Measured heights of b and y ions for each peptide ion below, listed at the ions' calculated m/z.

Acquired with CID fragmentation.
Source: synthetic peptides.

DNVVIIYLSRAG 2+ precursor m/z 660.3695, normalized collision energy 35
303.178 10 y3
329.146 3 b3
390.210 7 y4
428.214 7 b4
541.298 7 b5
587.335 100 b10²⁺
622.854 41 b11²⁺
666.357 3 y6
779.441 3 y7
817.445 3 b7
892.525 3 y8
930.529 21 b8
1017.562 17 b9
1173.663 24 b10

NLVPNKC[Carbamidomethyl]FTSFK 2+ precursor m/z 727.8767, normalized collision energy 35
228.134 6 b2
294.181 1 y2
327.203 19 b3
381.213 1 y3
459.231 1 y7²⁺
482.261 3 y4
516.253 1 y8²⁺
564.779 45 y9²⁺
581.290 2 b10²⁺
614.313 20 y10²⁺
629.329 2 y5
666.393 1 b6
670.855 3 y11²⁺
789.360 5 y6
917.455 2 y7
1031.498 2 y8
1128.551 100 y9
1227.619 5 y10
1308.641 1 b11

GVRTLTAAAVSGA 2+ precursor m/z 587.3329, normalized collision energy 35
234.108 32 y3
313.198 3 b3
314.692 3 b6²⁺
333.177 13 y4
404.214 13 y5
421.248 26 b9²⁺
470.782 94 b10²⁺
475.251 13 y6
509.288 3 y11²⁺
514.298 100 b11²⁺
527.330 13 b5
542.809 26 b12²⁺
546.288 10 y7
558.822 6 y12²⁺
628.378 10 b6
647.336 10 y8
699.415 13 b7
770.452 29 b8
841.489 55 b9
940.557 94 b10
1027.589 13 b11

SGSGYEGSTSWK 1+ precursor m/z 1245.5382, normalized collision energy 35
420.224 9 y3
452.178 3 b5
521.272 25 y4
581.220 6 b6
608.304 18 y5
638.242 7 b7
665.325 100 y6
725.274 6 b8
794.368 45 y7
826.321 6 b9
913.353 10 b10
957.431 20 y8
1014.453 38 y9
1099.433 17 b11
1101.485 42 y10
1158.506 9 y11

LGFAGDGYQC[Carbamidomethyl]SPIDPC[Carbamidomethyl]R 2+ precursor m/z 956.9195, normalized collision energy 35
318.181 2 b3
335.150 1 y2
389.218 1 b4
432.202 100 y3
446.240 1 b5
547.229 29 y4
561.267 12 b6
618.288 1 b7
660.313 3 y5
757.366 69 y6
762.814 4 y13²⁺
781.352 6 b8
798.333 15 y14²⁺
844.398 36 y7
871.867 17 y15²⁺
900.377 3 y16²⁺
909.410 11 b9
1004.429 30 y8
1069.441 14 b10
1132.487 25 y9
1156.473 22 b11
1295.551 9 y10
1352.572 35 y11
1366.610 27 b13
1467.599 8 y12
1481.637 71 b14
1524.621 10 y13
1595.658 2 y14

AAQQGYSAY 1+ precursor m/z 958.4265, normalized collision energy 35
340.150 2 y3
399.199 5 b4
456.220 6 b5
503.214 4 y4
560.235 3 y5
619.283 35 b6
688.294 39 y6
706.315 27 b7
777.353 100 b8
816.352 18 y7